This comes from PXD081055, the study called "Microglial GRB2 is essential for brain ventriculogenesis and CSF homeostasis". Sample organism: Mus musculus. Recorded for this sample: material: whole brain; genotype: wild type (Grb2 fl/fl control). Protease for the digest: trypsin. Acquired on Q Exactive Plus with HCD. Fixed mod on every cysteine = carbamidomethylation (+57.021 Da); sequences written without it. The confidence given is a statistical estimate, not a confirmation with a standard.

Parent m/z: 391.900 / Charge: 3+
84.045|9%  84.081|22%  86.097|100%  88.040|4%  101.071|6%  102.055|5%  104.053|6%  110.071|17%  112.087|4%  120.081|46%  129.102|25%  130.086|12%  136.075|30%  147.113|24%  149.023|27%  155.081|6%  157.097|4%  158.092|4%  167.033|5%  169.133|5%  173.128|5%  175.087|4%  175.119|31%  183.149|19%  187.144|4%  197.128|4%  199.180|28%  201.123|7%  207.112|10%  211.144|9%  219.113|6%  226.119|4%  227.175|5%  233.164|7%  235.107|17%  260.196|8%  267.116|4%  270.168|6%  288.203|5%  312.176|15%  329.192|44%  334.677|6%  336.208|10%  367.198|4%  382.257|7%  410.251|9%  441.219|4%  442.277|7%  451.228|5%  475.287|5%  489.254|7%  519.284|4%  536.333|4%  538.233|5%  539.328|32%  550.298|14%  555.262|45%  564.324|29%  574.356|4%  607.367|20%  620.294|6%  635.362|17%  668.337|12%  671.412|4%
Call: RPGVPGAPLPGR
Chance of being right: 99%
Alternative assignments: none in contention
Formula: C52H88N18O13; Calculated mass: 1172.6778 Da; Intensity explained: 37%; Bonds covered: 6 of 11; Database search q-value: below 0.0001; From protein: Disco-interacting protein 2 homolog B (Dip2b, Q3UH60); Species: Mus musculus; Neutral mass: 1172.678 Da
Assigned peaks:
86.097,Imm-L/I
112.087,Imm-R-17
158.092,y1-17
175.119,y1
226.119,int. PGA
270.168,y5^2
329.192,y3
382.257,a4
410.251,b4
442.277,y4
536.333,a6
539.328,y5
564.324,b6
607.367,a7
635.362,b7